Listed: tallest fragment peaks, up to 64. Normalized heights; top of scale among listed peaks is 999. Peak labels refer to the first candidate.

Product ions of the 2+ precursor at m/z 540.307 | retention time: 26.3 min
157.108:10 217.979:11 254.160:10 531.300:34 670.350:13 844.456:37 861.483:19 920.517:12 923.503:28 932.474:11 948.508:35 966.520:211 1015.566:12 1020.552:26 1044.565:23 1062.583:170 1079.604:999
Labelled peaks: {"670.35": "y6", "923.50": "y8", "254.16": "b2", "861.48": "b7", "948.51": "b8", "844.46": "b7-NH3", "920.52": "a8", "531.30": "precursor-H2O++", "1079.60": "precursor"}
Interpretation: RPRHSLNSL
Match confidence: 90%
Other candidates: none
PTMs: none | Matched intensity: 71% | Bond coverage: 5 of 8 | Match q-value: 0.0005 | Source protein: Lysine-specific demethylase 5B (KDM5B, Q9UGL1) | Species: Homo sapiens | Measured neutral mass: 1078.599 Da

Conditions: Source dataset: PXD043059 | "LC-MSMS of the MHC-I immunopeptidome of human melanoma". Sample source (organism): Homo sapiens. Note that the peptides were measured with no protease digestion. The experiment used orbitrap as its mass spectrometer.